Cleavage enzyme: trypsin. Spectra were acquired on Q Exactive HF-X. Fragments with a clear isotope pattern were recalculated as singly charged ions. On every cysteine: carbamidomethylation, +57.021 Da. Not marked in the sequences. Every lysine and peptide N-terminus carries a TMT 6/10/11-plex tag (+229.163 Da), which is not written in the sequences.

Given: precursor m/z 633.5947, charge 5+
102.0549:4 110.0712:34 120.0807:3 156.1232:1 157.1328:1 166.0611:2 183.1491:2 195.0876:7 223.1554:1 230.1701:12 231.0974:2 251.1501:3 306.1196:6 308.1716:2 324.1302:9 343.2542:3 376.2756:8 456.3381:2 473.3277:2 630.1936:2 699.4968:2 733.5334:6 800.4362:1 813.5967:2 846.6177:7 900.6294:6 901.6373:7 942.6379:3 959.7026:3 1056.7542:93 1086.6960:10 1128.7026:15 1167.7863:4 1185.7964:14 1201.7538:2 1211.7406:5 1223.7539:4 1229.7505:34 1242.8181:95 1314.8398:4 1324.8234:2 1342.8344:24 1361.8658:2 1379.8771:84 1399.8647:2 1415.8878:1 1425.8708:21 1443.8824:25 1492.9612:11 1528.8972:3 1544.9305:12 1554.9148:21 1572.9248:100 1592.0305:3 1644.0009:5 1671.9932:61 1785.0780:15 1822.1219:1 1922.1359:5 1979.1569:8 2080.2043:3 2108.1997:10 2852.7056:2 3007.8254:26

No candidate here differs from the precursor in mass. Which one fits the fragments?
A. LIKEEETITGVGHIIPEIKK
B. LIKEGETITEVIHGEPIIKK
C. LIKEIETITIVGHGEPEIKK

(B)
Looking at matched b and y ions, we get 13 for A, 25 for B and 8 for C.

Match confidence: near certain
Peak labels:
- E immonium, 102.0549
- H immonium, 110.0712
- int(HG), 195.0876
- int(IH-CO), 223.1554
- whole tag, 230.1701
- int(ET), 231.0974
- int(IH), 251.1501
- int(HGE-H2O), 306.1196
- int(IHG), 308.1716
- int(HGE), 324.1302
- b1, 343.2542
- y1, 376.2756
- b2, 456.3381
- prec-NH3^5+, 630.1936
- y2, 733.5334
- b3, 813.5967
- y3, 846.6177
- b4, 942.6379
- y4, 959.7026
- y5, 1056.7542
- b6, 1128.7026
- y6-H2O, 1167.7863
- y6, 1185.7964
- a7, 1201.7538
- b7-H2O, 1211.7406
- b7, 1229.7505
- y7, 1242.8181
- a8, 1314.8398
- b8-H2O, 1324.8234
- b8, 1342.8344
- y8-H2O, 1361.8658
- y8, 1379.8771
- a9, 1415.8878
- b9-H2O, 1425.8708
- b9, 1443.8824
- y9, 1492.9612
- a10, 1544.9305
- b10-H2O, 1554.9148
- b10, 1572.9248
- y10, 1592.0305
- a11, 1644.0009
- b11, 1671.9932
- b12, 1785.0780
- y12, 1822.1219
- b13, 1922.1359
- b14, 1979.1569
- a15, 2080.2043
- b15, 2108.1997